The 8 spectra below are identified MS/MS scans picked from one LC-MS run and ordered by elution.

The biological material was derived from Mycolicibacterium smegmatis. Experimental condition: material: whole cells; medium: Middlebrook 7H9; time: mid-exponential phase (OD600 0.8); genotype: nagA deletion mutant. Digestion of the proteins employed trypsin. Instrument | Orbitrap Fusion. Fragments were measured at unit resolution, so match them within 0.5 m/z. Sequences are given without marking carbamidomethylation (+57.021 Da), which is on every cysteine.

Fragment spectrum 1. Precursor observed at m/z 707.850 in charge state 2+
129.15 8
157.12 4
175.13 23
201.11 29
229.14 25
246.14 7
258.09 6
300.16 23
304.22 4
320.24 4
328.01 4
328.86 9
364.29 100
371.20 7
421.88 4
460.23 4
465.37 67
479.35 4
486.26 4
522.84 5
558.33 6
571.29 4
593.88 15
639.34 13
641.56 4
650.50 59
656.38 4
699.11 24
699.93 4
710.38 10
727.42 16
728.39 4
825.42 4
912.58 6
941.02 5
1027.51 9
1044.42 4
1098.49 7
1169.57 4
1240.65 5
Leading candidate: DLAADSDAPVRER [confident, 99%]
Source protein: ATP phosphoribosyltransferase (hisG, A0QZX1)
Labelled peaks: 157.12 -> y1-18; 175.13 -> y1; 201.11 -> a2; 229.14 -> b2; 300.16 -> b3; 304.22 -> y2; 364.29 -> y6^2; 371.20 -> b4; 421.88 -> y7^2; 460.23 -> y3; 465.37 -> y8^2; 486.26 -> b5; 522.84 -> y9^2; 558.33 -> y10^2; 593.88 -> y11^2; 639.34 -> y5-17; 650.50 -> y12^2; 656.38 -> y5; 699.11 -> prec-18^2; 710.38 -> y6-17; 727.42 -> y6; 728.39 -> y6 M+1; 825.42 -> y7-17; 912.58 -> y8-17; 1027.51 -> y9-17; 1044.42 -> y9; 1098.49 -> y10-17; 1169.57 -> y11-17; 1240.65 -> b12

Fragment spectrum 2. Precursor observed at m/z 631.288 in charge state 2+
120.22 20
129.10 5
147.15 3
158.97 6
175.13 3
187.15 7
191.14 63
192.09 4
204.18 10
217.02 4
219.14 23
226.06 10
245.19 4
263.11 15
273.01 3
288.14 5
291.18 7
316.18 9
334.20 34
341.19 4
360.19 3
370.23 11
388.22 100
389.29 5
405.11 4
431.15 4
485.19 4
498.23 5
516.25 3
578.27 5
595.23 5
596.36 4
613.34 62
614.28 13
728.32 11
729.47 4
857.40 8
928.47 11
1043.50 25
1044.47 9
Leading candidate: AFDAEDPQPSGK [confident, 99%]
Source protein: Nucleotide-binding protein MSMEG_1165 (MSMEG_1165, A0QRM0)
Labelled peaks: 120.22 -> imm(F); 129.10 -> y1-18; 147.15 -> y1; 187.15 -> y2-17; 191.14 -> a2; 204.18 -> y2; 219.14 -> b2; 291.18 -> y3; 316.18 -> b3-18; 334.20 -> b3; 370.23 -> y4-18; 388.22 -> y4; 389.29 -> y4 M+1; 405.11 -> b4; 498.23 -> y5-18; 613.34 -> y6; 614.28 -> y6 M+1; 728.32 -> y7 or b7-18; 857.40 -> y8; 928.47 -> y9; 1043.50 -> y10; 1044.47 -> y10 M+1

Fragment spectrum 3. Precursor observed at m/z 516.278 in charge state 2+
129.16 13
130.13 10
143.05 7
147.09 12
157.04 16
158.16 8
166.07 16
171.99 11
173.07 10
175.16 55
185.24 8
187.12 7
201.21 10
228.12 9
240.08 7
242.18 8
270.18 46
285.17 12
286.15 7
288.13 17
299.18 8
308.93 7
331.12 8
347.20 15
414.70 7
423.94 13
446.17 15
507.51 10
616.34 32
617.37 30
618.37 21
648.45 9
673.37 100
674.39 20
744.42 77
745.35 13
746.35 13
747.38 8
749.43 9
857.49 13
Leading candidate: SSLAGVAVGDR [confident, 99%]
Source protein: Riboflavin synthase (ribE, A0QWU9)
Labelled peaks: 147.09 -> a2; 157.04 -> b2-18; 175.16 -> y1; 270.18 -> b3-18; 288.13 -> b3; 308.93 -> y6^2; 331.12 -> a4; 347.20 -> y3; 446.17 -> y4; 507.51 -> prec-18^2; 616.34 -> y6; 673.37 -> y7; 674.39 -> y7 M+1; 744.42 -> y8; 745.35 -> y8 M+1; 857.49 -> y9 or b10

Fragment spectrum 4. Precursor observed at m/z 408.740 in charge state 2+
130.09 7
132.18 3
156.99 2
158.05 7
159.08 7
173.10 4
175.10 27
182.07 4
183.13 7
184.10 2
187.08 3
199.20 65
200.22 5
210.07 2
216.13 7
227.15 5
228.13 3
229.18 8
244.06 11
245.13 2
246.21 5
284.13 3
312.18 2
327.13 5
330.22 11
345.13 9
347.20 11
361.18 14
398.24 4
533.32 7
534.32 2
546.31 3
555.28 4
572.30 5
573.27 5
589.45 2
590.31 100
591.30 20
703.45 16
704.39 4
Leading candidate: LIGWTAR [confident, 99%]
Source protein: Fatty acid synthase (MSMEI_4637, I7GCU8)
Labelled peaks: 158.05 -> y1-17; 159.08 -> imm(W); 175.10 -> y1; 199.20 -> a2; 227.15 -> b2; 229.18 -> y2-17; 246.21 -> y2; 284.13 -> b3; 330.22 -> y3-17; 347.20 -> y3; 533.32 -> y4; 534.32 -> y4 M+1; 572.30 -> y5-18; 590.31 -> y5; 591.30 -> y5 M+1; 703.45 -> y6; 704.39 -> y6 M+1

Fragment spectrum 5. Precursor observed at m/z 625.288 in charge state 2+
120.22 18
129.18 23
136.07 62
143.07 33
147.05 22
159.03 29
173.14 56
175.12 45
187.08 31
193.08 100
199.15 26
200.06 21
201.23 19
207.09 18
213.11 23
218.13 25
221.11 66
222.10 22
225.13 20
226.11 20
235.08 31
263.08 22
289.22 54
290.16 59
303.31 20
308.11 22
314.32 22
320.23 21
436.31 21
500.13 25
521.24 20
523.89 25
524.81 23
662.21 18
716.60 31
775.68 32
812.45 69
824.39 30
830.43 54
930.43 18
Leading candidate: FDGDVSELPDR [confident, 99%]
Source protein: DUF4194 domain-containing protein (MSMEG_0369, A0QPE4)
Labelled peaks: 175.12 -> y1; 235.08 -> a2; 263.08 -> b2; 290.16 -> y2; 320.23 -> b3; 930.43 -> y8

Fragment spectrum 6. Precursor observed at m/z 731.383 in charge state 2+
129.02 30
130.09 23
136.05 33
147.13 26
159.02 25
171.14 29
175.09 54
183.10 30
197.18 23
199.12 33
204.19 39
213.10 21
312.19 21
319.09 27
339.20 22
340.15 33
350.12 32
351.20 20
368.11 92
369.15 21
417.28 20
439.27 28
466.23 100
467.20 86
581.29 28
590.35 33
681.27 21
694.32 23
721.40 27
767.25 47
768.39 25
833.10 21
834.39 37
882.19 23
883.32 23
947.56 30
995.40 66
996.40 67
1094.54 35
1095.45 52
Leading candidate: TPIQQSIIDFDGK [confident, 99%]
Source protein: DNA gyrase subunit B (gyrB, A0QNE0)
Labelled peaks: 129.02 -> y1-18; 147.13 -> y1; 171.14 -> a2; 199.12 -> b2; 204.19 -> y2; 312.19 -> b3; 319.09 -> y3; 466.23 -> y4; 581.29 -> y5; 694.32 -> y6; 996.40 -> b9

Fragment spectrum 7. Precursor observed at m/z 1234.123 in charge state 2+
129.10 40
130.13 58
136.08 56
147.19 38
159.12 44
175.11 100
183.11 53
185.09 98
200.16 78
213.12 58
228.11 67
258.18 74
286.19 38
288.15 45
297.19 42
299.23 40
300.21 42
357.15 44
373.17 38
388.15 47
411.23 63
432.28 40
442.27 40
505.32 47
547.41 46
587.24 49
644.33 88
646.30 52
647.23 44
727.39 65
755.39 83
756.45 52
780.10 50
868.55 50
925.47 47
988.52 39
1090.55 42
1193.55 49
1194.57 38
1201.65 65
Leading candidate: VIYELHIGTFTPEGTFDSAIEK [probable, 90%]
Source protein: Malto-oligosyltrehalose trehalohydrolase (treZ, I7G8P5)
Labelled peaks: 129.10 -> y1-18; 136.08 -> imm(Y); 147.19 -> y1; 185.09 -> a2; 213.12 -> b2; 505.32 -> b4; 547.41 -> y5; 727.39 -> a6; 755.39 -> b6; 756.45 -> b6 M+1; 868.55 -> b7; 925.47 -> b8; 1193.55 -> y11; 1194.57 -> y11 M+1

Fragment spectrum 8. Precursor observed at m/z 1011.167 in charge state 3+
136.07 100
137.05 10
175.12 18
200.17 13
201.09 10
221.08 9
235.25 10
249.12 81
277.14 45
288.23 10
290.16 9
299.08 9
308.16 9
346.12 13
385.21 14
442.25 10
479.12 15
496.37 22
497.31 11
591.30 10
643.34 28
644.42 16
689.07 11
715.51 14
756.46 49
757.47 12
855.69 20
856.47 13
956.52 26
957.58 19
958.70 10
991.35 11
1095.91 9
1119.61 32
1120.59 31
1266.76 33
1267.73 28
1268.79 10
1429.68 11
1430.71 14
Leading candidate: IYYGSEEGIDFTNIYFYTVLFHALR [confident, 99%]
Source protein: Ribonucleoside-diphosphate reductase subunit alpha 1 (nrdE1, P0CG99)
Labelled peaks: 136.07 -> imm(Y); 175.12 -> y1; 249.12 -> a2; 277.14 -> b2; 288.23 -> y2; 496.37 -> y4; 643.34 -> y5; 644.42 -> y5 M+1; 715.51 -> y11^2; 756.46 -> y6; 757.47 -> y6 M+1; 855.69 -> y7; 956.52 -> y8; 957.58 -> y8 M+1; 1095.91 -> y18^2; 1119.61 -> y9; 1266.76 -> y10; 1267.73 -> y10 M+1; 1429.68 -> y11 or b24^2